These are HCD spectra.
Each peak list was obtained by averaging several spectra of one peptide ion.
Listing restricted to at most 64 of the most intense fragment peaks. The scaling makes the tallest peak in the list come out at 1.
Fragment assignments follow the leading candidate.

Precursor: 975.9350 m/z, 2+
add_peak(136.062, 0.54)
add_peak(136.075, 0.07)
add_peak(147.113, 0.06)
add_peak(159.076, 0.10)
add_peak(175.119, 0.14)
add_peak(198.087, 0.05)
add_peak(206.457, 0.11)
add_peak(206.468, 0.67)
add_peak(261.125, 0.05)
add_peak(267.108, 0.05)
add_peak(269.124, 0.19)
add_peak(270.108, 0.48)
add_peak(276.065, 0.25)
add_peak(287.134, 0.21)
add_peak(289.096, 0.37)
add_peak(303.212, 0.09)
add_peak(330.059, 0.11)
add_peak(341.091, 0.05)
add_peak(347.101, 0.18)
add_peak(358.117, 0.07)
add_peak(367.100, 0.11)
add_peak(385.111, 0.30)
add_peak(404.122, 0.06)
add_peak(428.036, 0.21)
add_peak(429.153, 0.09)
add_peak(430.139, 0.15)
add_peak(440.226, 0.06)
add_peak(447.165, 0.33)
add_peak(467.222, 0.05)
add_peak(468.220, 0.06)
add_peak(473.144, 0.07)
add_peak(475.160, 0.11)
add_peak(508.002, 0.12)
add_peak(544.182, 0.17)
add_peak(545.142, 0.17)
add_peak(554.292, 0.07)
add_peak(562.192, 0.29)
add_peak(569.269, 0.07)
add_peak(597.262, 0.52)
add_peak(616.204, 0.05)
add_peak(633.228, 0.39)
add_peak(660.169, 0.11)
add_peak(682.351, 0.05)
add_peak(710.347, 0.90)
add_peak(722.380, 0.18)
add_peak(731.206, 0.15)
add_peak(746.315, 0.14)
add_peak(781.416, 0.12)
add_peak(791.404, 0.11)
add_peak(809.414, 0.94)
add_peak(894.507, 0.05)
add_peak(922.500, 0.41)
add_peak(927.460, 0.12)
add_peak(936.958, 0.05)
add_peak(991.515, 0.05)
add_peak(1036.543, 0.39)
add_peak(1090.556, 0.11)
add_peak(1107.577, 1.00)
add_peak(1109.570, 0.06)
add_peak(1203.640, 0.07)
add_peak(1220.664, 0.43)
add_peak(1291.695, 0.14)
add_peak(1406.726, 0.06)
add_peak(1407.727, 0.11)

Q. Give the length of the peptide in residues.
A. It contains 18 residues.

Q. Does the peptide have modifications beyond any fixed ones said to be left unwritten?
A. Yes, it has carbamidomethylation on C15 and phosphorylation on S17.

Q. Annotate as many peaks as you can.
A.
ion	m/z
y3	385.111
y4	545.142
y5	660.169
y6	731.206
b5	468.220
b6	597.262
b7	710.347
b8	809.414
b9	922.500
b10	1036.543
b11	1107.577
b11^2	554.292
b12	1220.664
b13	1291.695
b14	1406.726
y2-98	159.076
y3-98	287.134
y3-18	367.100
y4-98	447.165
y5-98	562.192
y6-98	633.228
y7-98	746.315
b8-18	791.404
b11-17	1090.556
b12-17	1203.640
a5	440.226
a6	569.269
a7	682.351
a8	781.416
a9	894.507
int. HE	267.108
int. DC[Carbamidomethyl]	276.065
int. C[Carbamidomethyl]Q	289.096
int. ADC[Carbamidomethyl]	347.101
int. DC[Carbamidomethyl]Q	404.122
int. SHEL	467.222
int. ADC[Carbamidomethyl]Q	475.160

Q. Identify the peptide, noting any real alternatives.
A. SGVSHELVLNAIADC[Carbamidomethyl]QS[Phospho]A
ID confidence: near certain, 99%
Lower-ranked matches: none close

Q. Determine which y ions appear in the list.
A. y3, y4, y5 and y6.

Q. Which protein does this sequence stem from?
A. 3-dehydroquinate synthase (aroB, P07639), residues 345 to 362.

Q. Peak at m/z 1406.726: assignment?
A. That peak, m/z 1406.726, is b14: the first 14 residues (SGVSHELVLNAIAD), charge 1+.